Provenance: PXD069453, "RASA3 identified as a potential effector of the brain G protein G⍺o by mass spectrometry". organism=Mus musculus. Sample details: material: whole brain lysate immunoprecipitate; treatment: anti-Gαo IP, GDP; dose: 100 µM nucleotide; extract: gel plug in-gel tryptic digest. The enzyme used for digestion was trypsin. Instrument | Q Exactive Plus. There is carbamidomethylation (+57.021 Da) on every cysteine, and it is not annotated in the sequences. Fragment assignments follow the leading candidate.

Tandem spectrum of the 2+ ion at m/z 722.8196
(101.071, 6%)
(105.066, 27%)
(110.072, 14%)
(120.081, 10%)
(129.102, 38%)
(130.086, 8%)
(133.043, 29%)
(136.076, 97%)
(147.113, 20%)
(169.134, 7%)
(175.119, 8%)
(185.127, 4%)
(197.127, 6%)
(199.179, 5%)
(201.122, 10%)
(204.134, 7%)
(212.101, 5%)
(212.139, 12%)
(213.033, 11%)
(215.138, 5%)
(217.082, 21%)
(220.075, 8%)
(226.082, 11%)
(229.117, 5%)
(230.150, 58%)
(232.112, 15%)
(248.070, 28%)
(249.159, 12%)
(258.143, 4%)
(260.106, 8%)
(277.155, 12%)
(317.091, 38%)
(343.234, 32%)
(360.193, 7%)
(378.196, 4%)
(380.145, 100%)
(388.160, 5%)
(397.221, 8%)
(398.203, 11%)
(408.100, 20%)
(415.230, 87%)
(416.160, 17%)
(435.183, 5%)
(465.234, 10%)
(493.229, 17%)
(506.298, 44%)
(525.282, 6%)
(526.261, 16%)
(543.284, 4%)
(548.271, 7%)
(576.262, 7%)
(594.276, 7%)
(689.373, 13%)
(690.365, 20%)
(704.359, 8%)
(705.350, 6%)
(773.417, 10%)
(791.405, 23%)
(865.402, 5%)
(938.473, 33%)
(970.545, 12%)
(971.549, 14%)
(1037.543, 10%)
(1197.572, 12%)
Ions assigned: {"y4+": 415.230, "y1-H2O+": 129.102, "y8+": 938.473, "C(cam) immonium": 133.043, "b2+": 248.070, "y7+": 791.405, "b3+": 408.100, "y1+": 147.113, "y5-NH3+": 526.261, "y10+": 1197.572, "y4-NH3+": 398.203, "y9+": 1037.543, "F immonium": 120.081, "y4-H2O+": 397.221, "y1-NH3+": 130.086, "a2+": 220.075, "y2+": 204.134, "Q immonium": 101.071, "y5+": 543.284}
Best match: SCCVFTFQPNGK
Certainty: 0.99
PTMs: only the fixed ones
Calculated monoisotopic mass: 1443.6275 Da
Precursor mass error: -2.0 ppm
Share of listed intensity explained: 34%
Backbone bonds with an ion: 8 of 11
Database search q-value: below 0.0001
Source protein: Tripartite motif-containing protein 3 (Trim3, Q9R1R2)
Position in protein: 596-607
Protein's organism: Mus musculus
Order taken from the database: S1-C2, T6-F7, P9-N10